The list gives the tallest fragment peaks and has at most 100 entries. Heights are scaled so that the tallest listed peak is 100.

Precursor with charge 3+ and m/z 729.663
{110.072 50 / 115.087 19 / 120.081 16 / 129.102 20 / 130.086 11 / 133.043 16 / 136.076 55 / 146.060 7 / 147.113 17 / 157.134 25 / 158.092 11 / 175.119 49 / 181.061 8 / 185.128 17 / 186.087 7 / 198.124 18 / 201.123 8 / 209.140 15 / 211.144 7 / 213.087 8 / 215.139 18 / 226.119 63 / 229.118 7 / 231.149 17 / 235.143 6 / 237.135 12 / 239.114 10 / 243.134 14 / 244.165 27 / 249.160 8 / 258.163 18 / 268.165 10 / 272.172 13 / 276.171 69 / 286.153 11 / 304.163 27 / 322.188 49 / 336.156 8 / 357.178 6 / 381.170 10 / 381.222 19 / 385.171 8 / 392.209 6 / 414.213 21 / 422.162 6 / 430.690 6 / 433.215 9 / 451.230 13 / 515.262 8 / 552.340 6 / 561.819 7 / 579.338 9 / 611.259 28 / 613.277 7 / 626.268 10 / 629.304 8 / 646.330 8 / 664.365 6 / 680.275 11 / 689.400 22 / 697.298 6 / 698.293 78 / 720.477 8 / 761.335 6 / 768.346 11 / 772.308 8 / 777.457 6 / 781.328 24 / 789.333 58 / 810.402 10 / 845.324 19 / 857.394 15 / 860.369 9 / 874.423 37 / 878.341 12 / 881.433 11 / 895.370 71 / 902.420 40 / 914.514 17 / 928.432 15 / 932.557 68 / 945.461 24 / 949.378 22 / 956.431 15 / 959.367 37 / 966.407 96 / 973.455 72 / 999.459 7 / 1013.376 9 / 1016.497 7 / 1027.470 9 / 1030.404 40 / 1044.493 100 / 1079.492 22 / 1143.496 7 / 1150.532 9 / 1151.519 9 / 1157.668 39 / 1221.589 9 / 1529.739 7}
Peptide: YLHTNC(+57.02)LAAIANM(+15.99)SC(+57.02)EFR [99%]
Mods: carbamidomethylation on C6, oxidation on M13 and carbamidomethylation on C15 | Calculated mass: 2185.9707 Da | Intensity explained: 61% | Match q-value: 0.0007 | Species: Spodoptera frugiperda | Precursor neutral mass: 2185.967 Da
Peaks accounted for:
* 175.119 = y1
* 322.188 = y2
* 451.230 = y3
* 226.119 = y3++
* 611.259 = y4
* 698.293 = y5
* 845.324 = y6
* 959.367 = y7
* 1030.404 = y8
* 1143.496 = y9
* 414.213 = b3
* 515.262 = b4
* 629.304 = b5
* 789.333 = b6
* 902.420 = b7
* 973.455 = b8
* 1044.493 = b9
* 158.092 = y1-NH3
* 433.215 = y3-H2O
* 680.275 = y5-H2O
* 781.328 = y6-CH4SO
* 895.370 = y7-CH4SO
* 966.407 = y8-CH4SO
* 1013.376 = y8-NH3
* 1079.492 = y9-CH4SO
* 1150.532 = y10-CH4SO
* 772.308 = b6-NH3
* 956.431 = b8-NH3
* 1027.470 = b9-NH3
* 860.369 = b15-NH3++
* 249.160 = a2
* 761.335 = a6
* 874.423 = a7
* 945.461 = a8
* 1016.497 = a9
* 157.134 = int(LA-CO)
* 185.128 = int(LA)
* 186.087 = int(AN)
* 239.114 = int(HT)
* 110.072 = imm H
* 120.081 = imm F
* 133.043 = imm C(cam)
* 136.076 = imm Y

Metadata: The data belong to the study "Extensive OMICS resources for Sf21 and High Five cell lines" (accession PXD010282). Species listed for the study: Spodoptera frugiperda and Trichoplusia ni. Sample details: strain: Sf21; material: cells; extract: tryptic peptides, high pH reversed-phase prefractionated; method: MaxQuant Andromeda peak list, HCD FTMS. The digest was prepared with trypsin. Fragments with a clear isotope pattern were recalculated as singly charged ions.